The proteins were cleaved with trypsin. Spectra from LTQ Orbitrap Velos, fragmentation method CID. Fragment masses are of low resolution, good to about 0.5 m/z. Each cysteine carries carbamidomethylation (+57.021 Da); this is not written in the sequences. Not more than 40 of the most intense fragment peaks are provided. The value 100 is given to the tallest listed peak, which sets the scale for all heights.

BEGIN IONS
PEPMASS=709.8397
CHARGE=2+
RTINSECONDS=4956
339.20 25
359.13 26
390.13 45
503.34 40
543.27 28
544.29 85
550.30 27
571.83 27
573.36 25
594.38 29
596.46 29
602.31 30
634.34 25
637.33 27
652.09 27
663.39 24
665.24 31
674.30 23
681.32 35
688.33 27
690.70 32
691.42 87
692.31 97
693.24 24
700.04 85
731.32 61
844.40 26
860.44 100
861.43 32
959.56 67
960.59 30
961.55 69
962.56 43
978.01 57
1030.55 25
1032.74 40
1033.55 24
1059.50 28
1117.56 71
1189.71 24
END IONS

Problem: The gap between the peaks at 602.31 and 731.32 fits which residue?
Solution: Gap of 129.01 observed, consistent with residue mass 129.04 for glutamate (E).

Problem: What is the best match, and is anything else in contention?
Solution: WDSAVEEVLGDAK 99%

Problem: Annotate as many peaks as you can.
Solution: 390.13 = y4, 503.34 = y5, 602.31 = y6, 731.32 = y7, 860.44 = y8, 959.56 = y9, 1030.55 = y10, 1117.56 = y11, 688.33 = b6, 550.30 = y11-H2O++, 861.43 = y8 isotope, 960.59 = y9 isotope